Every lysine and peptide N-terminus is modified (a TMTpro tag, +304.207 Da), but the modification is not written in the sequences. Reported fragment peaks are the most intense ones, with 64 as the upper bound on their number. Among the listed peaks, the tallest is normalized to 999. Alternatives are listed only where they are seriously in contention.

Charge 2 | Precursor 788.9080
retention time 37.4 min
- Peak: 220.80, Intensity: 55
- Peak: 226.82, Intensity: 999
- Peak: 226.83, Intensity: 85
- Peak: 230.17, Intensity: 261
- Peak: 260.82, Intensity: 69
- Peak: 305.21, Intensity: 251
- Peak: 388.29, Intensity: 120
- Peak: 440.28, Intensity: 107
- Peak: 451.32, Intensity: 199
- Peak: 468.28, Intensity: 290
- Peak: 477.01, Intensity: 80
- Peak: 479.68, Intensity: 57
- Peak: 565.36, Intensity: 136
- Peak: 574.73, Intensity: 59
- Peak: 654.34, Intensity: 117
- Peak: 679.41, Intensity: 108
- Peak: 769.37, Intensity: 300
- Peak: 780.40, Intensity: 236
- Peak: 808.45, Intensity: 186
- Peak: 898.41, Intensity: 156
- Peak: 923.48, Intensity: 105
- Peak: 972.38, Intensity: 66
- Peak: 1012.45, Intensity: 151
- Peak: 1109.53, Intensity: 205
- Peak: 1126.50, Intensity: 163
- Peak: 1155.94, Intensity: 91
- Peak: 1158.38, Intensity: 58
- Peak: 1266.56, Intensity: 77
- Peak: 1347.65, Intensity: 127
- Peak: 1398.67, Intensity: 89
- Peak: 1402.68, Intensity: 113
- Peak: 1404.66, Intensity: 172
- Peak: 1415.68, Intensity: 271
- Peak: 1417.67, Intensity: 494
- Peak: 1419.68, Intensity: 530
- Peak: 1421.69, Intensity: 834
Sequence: YGEDENNK (confidence 0.99)
Modifications: only the fixed ones; Molecular formula: C55[13C]14H107N13[15N]4O24; Calculated monoisotopic mass: 1575.8026 Da; Precursor error: -0.7 ppm; Intensity explained: 37%; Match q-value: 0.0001; Neutral mass: 1575.801 Da
Fragment matches: {"tag ion": 305.21, "a1": 440.28, "y1": 451.32, "b1": 468.28, "y2": 565.36, "b3": 654.34, "y3": 679.41, "b4": 769.37, "p-NH3(2+)": 780.40, "y4": 808.45, "b5": 898.41, "y5": 923.48, "b6": 1012.45, "y7": 1109.53, "b7": 1126.50}

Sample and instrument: Digested with trypsin. Instrument | Orbitrap Fusion Lumos.